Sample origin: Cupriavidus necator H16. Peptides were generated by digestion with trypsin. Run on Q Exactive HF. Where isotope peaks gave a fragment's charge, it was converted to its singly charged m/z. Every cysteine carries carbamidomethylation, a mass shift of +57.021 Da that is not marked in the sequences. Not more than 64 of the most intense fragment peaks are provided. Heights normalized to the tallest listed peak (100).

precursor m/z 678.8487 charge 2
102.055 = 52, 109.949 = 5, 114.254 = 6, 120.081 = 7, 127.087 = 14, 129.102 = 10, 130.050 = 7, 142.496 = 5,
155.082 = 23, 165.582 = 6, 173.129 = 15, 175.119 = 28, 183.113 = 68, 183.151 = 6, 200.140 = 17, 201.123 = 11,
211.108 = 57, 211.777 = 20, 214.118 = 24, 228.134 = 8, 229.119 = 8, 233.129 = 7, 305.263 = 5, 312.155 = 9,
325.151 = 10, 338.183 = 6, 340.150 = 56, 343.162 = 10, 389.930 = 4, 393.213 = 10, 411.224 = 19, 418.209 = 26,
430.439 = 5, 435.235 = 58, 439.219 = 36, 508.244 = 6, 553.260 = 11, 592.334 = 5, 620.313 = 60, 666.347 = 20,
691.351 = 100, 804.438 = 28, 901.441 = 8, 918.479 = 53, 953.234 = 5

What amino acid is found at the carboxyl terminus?
R, arginine.

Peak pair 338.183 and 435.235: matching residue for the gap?
That is a gap of 97.052, so it matches proline (P) (residue mass 97.053).

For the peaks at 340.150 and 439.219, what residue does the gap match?
Taking the difference yields 99.069, in agreement with valine (V), residue mass 99.068.

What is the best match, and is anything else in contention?
* (-17.03)-QVEVNIAGQPYR (confidence 99%)

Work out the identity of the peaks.
691.351 -> y6 | 183.113 -> a2 | 620.313 -> y5 | 435.235 -> y3 | 211.108 -> b2 | 340.150 -> b3 | 918.479 -> y8 | 102.055 -> Imm-E | 439.219 -> b4 | 804.438 -> y7 | 175.119 -> y1 | 418.209 -> y3-NH3 | 214.118 -> int VN | 666.347 -> b6 | 411.224 -> a4 | 200.140 -> int NI-CO | 553.260 -> b5 | 201.123 -> int VE-CO | 325.151 -> int EVN-H2O | 343.162 -> int EVN | 312.155 -> a3 | 229.119 -> int VE | 228.134 -> int NI | 338.183 -> y2

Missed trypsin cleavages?
Count: 0.

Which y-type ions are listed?
y1, y2, y3, y5, y6, y7 and y8.